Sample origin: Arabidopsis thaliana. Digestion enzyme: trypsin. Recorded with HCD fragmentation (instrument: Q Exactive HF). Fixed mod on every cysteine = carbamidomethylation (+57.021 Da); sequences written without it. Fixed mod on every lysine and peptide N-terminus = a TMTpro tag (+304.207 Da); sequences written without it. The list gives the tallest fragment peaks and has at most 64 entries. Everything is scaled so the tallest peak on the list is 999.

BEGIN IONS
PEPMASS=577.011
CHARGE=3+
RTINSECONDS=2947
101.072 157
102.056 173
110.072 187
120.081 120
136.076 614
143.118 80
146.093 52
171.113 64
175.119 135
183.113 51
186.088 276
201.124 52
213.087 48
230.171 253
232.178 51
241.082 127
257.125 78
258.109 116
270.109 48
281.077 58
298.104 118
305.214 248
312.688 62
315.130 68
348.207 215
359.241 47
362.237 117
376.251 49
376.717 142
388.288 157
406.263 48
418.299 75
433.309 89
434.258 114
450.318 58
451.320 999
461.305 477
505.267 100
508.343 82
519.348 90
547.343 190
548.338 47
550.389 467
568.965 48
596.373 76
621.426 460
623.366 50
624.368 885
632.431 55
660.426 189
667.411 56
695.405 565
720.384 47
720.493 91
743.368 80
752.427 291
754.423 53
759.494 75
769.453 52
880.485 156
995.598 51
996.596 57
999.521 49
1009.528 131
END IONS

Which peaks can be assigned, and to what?
451.320 y1 +K | 550.389 y2 +V | 621.426 y3 +A | 720.493 y4 +V | 362.237 b1 +G | 461.305 b2 +V | 624.368 b3 +Y | 695.405 b4 +A | 752.427 b5 +G | 880.485 b6 +Q | 1009.528 b7 +E | 433.309 a2 | 596.373 a3 | 667.411 a4 | 143.118 int(VA-CO) | 171.113 int(VA) | 186.088 int(GQ) | 257.125 int(AGQ) | 258.109 int(QE) | 315.130 int(GQE) | 101.072 Imm-Q | 102.056 Imm-E | 136.076 Imm-Y | 305.214 whole tag

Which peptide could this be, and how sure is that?
GVYAGQEVAVK
Estimated probability: 0.99

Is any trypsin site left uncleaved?
Missed cleavages: none.

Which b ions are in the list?
b1, b2, b3, b4, b5, b6 and b7.